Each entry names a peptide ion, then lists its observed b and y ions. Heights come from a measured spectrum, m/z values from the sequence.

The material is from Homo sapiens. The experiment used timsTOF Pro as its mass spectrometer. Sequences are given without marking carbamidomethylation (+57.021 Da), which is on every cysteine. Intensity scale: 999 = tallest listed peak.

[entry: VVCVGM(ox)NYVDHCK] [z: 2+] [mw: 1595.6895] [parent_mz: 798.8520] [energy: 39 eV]
Peak	m/z	intensité	attribution
1	307.143	688	y2
2	359.175	977	b3
3	444.202	999	y3
4	515.265	300	b5
5	559.229	555	y4
6	658.298	477	y5
7	662.300	433	b6
8	935.404	144	y7
9	1082.439	244	y8
10	1139.461	433	y9
11	1238.529	244	y10

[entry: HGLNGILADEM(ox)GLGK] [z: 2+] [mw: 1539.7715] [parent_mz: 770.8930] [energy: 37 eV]
Peak	m/z	intensité	attribution
1	317.218	400	y3
2	374.240	999	y4
3	521.275	645	y5
4	592.320	323	b6
5	650.318	392	y6
6	705.404	615	b7
7	765.345	377	y7
8	836.382	277	y8
9	891.468	546	b9
10	949.466	85	y9
11	1020.511	161	b10
12	1062.550	177	y10
13	1394.673	184	b14

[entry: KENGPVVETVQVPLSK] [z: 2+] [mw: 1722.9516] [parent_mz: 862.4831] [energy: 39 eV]
Peak	m/z	intensité	attribution
1	234.145	240	y2
2	258.145	152	b2
3	372.188	303	b3
4	429.209	148	b4
5	444.282	999	y4
6	526.262	93	b5
7	543.350	190	y5
8	625.330	185	b6
9	671.409	105	y6
10	724.399	185	b7
11	770.477	59	y7
12	853.441	173	b8
13	871.525	228	y8
14	954.489	169	b9
15	1000.567	105	y9
16	1053.557	245	b10
17	1099.636	181	y10
18	1181.616	169	b11
19	1280.684	236	b12
20	1295.757	160	y12
21	1466.821	42	y14
22	1595.864	185	y15

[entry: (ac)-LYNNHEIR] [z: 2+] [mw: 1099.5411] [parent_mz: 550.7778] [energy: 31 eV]
Peak	m/z	intensité	attribution
1	288.203	380	y2
2	319.165	67	b2
3	417.246	374	y3
4	433.208	76	b3
5	547.251	70	b4
6	554.305	457	y4
7	668.347	488	y5
8	684.310	70	b5
9	782.390	999	y6
10	813.353	184	b6
11	926.437	117	b7
12	945.454	368	y7

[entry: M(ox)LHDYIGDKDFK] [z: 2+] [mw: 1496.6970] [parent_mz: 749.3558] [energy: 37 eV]
Peak	m/z	intensité	attribution
1	398.186	561	b3
2	409.208	815	y3
3	513.213	999	b4
4	537.303	526	y4
5	676.276	464	b5
6	709.352	447	y6
7	789.360	666	b6
8	822.436	736	y7
9	961.408	377	b8
10	985.499	421	y8
11	1100.526	184	y9
12	1204.530	675	b10
13	1350.669	210	y11

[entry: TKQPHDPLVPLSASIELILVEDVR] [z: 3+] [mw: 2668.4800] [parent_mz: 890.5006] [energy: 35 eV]
Peak	m/z	intensité	attribution
1	274.187	611	y2
2	358.208	602	b3
3	389.214	238	y3
4	455.261	611	b4
5	459.246	476	b8²⁺
6	508.780	793	b9²⁺
7	518.257	801	y4
8	543.314	420	y9²⁺
9	557.306	396	b10²⁺
10	592.320	174	b5
11	613.848	809	b11²⁺
12	617.325	999	y5
13	657.364	888	b12²⁺
14	678.890	365	y12²⁺
15	692.883	817	b13²⁺
16	707.347	285	b6
17	722.406	452	y13²⁺
18	730.409	769	y6
19	736.399	650	b14²⁺
20	778.948	460	y14²⁺
21	792.941	658	b15²⁺
22	827.475	452	y15²⁺
23	843.493	523	y7
24	857.462	523	b16²⁺
25	914.004	658	b17²⁺
26	956.578	325	y8
27	970.546	848	b18²⁺
28	1016.552	690	b9
29	1027.088	626	b19²⁺
30	1076.622	539	b20²⁺
31	1085.620	666	y9
32	1141.144	491	b21²⁺
33	1156.647	380	y21²⁺
34	1198.657	539	b22²⁺
35	1198.704	103	y10
36	1226.689	190	b11
37	1285.736	389	y11
38	1356.773	87	y12

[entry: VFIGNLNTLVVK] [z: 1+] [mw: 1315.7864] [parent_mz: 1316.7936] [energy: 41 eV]
Peak	m/z	intensité	attribution
1	360.228	508	b3
2	531.293	880	b5
3	559.381	779	y5
4	758.420	390	b7
5	859.467	406	b8
6	900.551	660	y8
7	972.551	390	b9
8	1070.657	999	y10
9	1071.620	169	b10
10	1170.688	999	b11

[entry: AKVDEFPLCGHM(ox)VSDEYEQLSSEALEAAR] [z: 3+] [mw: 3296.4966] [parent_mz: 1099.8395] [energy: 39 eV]
Peak	m/z	intensité	attribution
1	299.208	575	b3
2	414.235	377	b4
3	446.236	547	y4
4	543.277	386	b5
5	627.800	726	b11²⁺
6	630.357	264	y6
7	652.328	650	y12²⁺
8	690.346	603	b6
9	701.318	424	b12²⁺
10	750.852	999	b13²⁺
11	759.400	226	y7
12	846.432	528	y8
13	851.882	481	b15²⁺
14	900.483	443	b8
15	916.403	688	b16²⁺
16	933.464	886	y9
17	997.935	622	b17²⁺
18	1060.513	396	b9
19	1117.535	650	b10
20	1119.503	659	y20²⁺
21	1126.485	434	b19²⁺
22	1183.027	565	b20²⁺
23	1304.586	368	y23²⁺
24	1378.120	415	y24²⁺
25	1549.690	509	y27²⁺

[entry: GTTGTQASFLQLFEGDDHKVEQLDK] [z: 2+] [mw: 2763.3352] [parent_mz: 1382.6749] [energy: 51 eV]
Peak	m/z	intensité	attribution
1	503.282	999	y4
2	546.252	560	b6
3	632.325	696	y5
4	731.393	484	y6
5	996.547	439	y8
6	1283.623	620	y11

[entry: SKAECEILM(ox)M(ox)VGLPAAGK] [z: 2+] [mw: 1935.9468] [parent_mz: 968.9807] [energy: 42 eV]
Peak	m/z	intensité	attribution
1	416.214	894	b4
2	443.261	824	y5
3	613.367	876	y7
4	705.287	929	b6
5	712.435	999	y8
6	818.371	631	b7
7	1006.506	526	y10
8	1078.491	403	b9
9	1119.590	771	y11

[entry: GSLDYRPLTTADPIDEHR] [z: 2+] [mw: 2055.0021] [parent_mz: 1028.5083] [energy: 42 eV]
Peak	m/z	intensité	attribution
1	258.145	309	b3
2	312.178	541	y2
3	373.172	361	b4
4	441.220	432	y3
5	692.336	64	b6
6	766.384	999	y6
7	789.389	168	b7
8	881.411	367	y7
9	1290.632	297	b12
10	1364.680	64	y12

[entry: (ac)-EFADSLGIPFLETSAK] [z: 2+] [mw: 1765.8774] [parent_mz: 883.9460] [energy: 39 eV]
Peak	m/z	intensité	attribution
1	305.182	493	y3
2	319.129	347	b2
3	390.166	611	b3
4	406.230	187	y4
5	505.193	784	b4
6	535.272	69	y5
7	592.225	375	b5
8	648.356	486	y6
9	705.309	361	b6
10	762.330	958	b7
11	795.425	222	y7
12	875.415	493	b8
13	892.477	999	y8
14	1005.562	160	y9
15	1062.583	611	y10
16	1175.667	69	y11
17	1262.699	465	y12
18	1377.726	229	y13

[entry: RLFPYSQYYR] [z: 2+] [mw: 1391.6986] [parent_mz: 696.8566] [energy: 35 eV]
Peak	m/z	intensité	attribution
1	270.192	999	b2
2	338.182	546	y2
3	417.261	151	b3
4	501.246	662	y3
5	629.304	662	y4
6	677.377	302	b5
7	716.336	569	y5
8	764.409	558	b6
9	879.400	128	y6
10	892.468	801	b7
11	976.452	813	y7
12	1055.531	488	b8
13	1123.521	418	y8
14	1236.605	593	y9